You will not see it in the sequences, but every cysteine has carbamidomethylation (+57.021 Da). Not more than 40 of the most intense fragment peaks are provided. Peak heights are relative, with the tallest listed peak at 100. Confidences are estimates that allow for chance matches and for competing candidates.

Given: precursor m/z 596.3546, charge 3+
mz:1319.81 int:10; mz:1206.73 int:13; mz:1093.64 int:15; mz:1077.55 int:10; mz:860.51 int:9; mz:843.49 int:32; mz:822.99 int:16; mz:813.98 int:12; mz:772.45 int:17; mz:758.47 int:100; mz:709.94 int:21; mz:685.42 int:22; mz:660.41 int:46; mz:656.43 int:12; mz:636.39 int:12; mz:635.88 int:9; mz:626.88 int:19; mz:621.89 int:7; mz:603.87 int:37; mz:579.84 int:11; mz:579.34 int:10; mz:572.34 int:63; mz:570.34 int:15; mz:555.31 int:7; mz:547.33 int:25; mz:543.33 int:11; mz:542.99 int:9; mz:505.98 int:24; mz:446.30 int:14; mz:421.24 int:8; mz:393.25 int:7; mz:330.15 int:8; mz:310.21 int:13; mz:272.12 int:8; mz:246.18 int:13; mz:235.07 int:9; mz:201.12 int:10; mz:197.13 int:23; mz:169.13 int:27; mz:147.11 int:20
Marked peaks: 147.11 -> y1 +K | 246.18 -> y2 +V | 446.30 -> y4 +SI | 656.43 -> y6 +PI | 1093.64 -> y10 | 547.33 -> y10^2 | 1206.73 -> y11 +I | 603.87 -> y11^2 | 1319.81 -> y12 +I | 660.41 -> y12^2 | 709.94 -> y13^2 +V | 758.47 -> y14^2 +P | 505.98 -> y14^3 | 822.99 -> y15^2 +E | 272.12 -> b3 +AAE | 813.98 -> y15-18^2 | 169.13 -> int PV-28 | 197.13 -> int PV | 310.21 -> int PVI
Candidates:
1. AAEPVIIGSRHPISIVK, 0.99
Chemical formula: C81H139N23O22
Cleavages seen: 10 of 16
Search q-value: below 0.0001
Protein: Phenylalanine--tRNA ligase alpha subunit (pheS, A5FLW1)
Position in protein: 93-109
Precursor neutral mass: 1786.042 Da
Order not fixed by the main ion series: G8-H11, P12-I13, S14-I15
Probable second peptide in the scan: ISM(+15.99)ASIPLTNK, 2+, precursor 595.82. Ions: 201.12 -> b2 | 572.34 -> y5 | 685.42 -> y6 | 772.45 -> y7 | 843.49 -> y8 | 1077.55 -> y10

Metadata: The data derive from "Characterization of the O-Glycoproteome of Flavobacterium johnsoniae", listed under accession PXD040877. Material from Flavobacterium johnsoniae UW101 was analysed. Experimental condition: strain: UW101; extract: SDS-PAGE gel bands, trypsin digest. Enzymatic digestion was performed using trypsin. MS instrument: Orbitrap Fusion Lumos.